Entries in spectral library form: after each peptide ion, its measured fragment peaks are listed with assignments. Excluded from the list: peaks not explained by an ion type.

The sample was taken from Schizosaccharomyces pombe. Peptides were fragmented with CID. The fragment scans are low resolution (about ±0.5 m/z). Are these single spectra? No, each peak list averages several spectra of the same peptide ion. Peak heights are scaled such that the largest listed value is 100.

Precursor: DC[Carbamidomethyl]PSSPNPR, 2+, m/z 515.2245
mass = 175.0, i = 3.9, ion = y1;
mass = 272.2, i = 2.3, ion = y2;
mass = 276.1, i = 28.9, ion = b2;
mass = 377.8, i = 15.3, ion = y7 2+;
mass = 460.2, i = 2.4, ion = b4;
mass = 483.1, i = 20.8, ion = y4;
mass = 484.2, i = 3.6, ion = y4 isotope;
mass = 506.0, i = 35.1, ion = p-H2O 2+;
mass = 529.2, i = 2.5, ion = b5-H2O;
mass = 547.2, i = 3.0, ion = b5;
mass = 570.3, i = 4.1, ion = y5;
mass = 657.4, i = 2.9, ion = y6;
mass = 736.4, i = 2.0, ion = y7-H2O;
mass = 754.3, i = 100.0, ion = y7;
mass = 755.4, i = 13.8, ion = y7 isotope
Conf.: 99%

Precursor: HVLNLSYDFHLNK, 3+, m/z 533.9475
mass = 209.1, i = 17.9, ion = a2;
mass = 237.2, i = 31.1, ion = b2;
mass = 261.2, i = 15.9, ion = y2;
mass = 329.8, i = 39.4, ion = y5 2+;
mass = 374.3, i = 27.0, ion = y3;
mass = 387.4, i = 21.6, ion = y6 2+;
mass = 464.3, i = 38.7, ion = b4;
mass = 465.3, i = 15.6, ion = b4 isotope;
mass = 469.0, i = 46.9, ion = y7 2+;
mass = 511.5, i = 33.9, ion = y4;
mass = 512.6, i = 52.0, ion = y8 2+;
mass = 577.4, i = 64.5, ion = b5;
mass = 578.4, i = 19.3, ion = b5 isotope;
mass = 613.9, i = 42.7, ion = b10 2+;
mass = 658.4, i = 38.6, ion = y5;
mass = 659.5, i = 21.9, ion = y5 isotope;
mass = 664.5, i = 35.5, ion = b6;
mass = 665.4, i = 17.7, ion = b6 isotope;
mass = 670.6, i = 32.9, ion = b11 2+;
mass = 682.6, i = 100.0, ion = y11 2+;
mass = 732.0, i = 32.1, ion = y12 2+;
mass = 773.5, i = 68.8, ion = y6;
mass = 774.5, i = 22.4, ion = y6 isotope;
mass = 936.4, i = 49.8, ion = y7;
mass = 937.5, i = 29.0, ion = y7 isotope;
mass = 1023.5, i = 20.8, ion = y8;
mass = 1024.5, i = 11.7, ion = y8 isotope
Conf.: 99%

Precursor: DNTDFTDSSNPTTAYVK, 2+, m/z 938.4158
mass = 409.3, i = 22.6, ion = y3;
mass = 480.3, i = 14.4, ion = y4;
mass = 575.3, i = 11.5, ion = b5-H2O;
mass = 581.3, i = 8.3, ion = y5;
mass = 593.3, i = 12.2, ion = b5;
mass = 694.3, i = 8.3, ion = b6;
mass = 779.5, i = 100.0, ion = y7;
mass = 780.6, i = 20.8, ion = y7 isotope;
mass = 791.4, i = 7.0, ion = b7-H2O;
mass = 792.3, i = 8.8, ion = b7-NH3;
mass = 809.2, i = 12.0, ion = b7;
mass = 878.5, i = 7.3, ion = b8-H2O;
mass = 893.5, i = 36.4, ion = y8;
mass = 894.4, i = 9.9, ion = y8 isotope;
mass = 965.3, i = 9.4, ion = b9-H2O;
mass = 980.4, i = 29.4, ion = y9;
mass = 981.5, i = 7.4, ion = y9 isotope;
mass = 983.3, i = 11.1, ion = b9;
mass = 1067.5, i = 31.4, ion = y10;
mass = 1068.6, i = 14.4, ion = y10 isotope;
mass = 1079.4, i = 20.6, ion = b10-H2O;
mass = 1080.3, i = 11.5, ion = b10-H2O isotope;
mass = 1097.3, i = 25.7, ion = b10;
mass = 1182.6, i = 40.4, ion = y11;
mass = 1183.6, i = 11.1, ion = y11 isotope;
mass = 1277.4, i = 6.9, ion = b12-H2O;
mass = 1283.6, i = 51.3, ion = y12;
mass = 1284.6, i = 13.1, ion = y12 isotope;
mass = 1378.6, i = 7.1, ion = b13-H2O;
mass = 1396.5, i = 9.2, ion = b13;
mass = 1430.7, i = 15.3, ion = y13;
mass = 1431.5, i = 9.8, ion = y13 isotope;
mass = 1449.5, i = 15.8, ion = b14-H2O;
mass = 1467.4, i = 23.1, ion = b14;
mass = 1468.4, i = 11.8, ion = b14 isotope;
mass = 1545.7, i = 9.1, ion = y14;
mass = 1612.6, i = 7.6, ion = b15-H2O;
mass = 1613.6, i = 10.7, ion = b15-NH3;
mass = 1630.5, i = 12.0, ion = b15;
mass = 1729.8, i = 11.3, ion = b16;
mass = 1730.8, i = 12.3, ion = b16 isotope
Conf.: 99%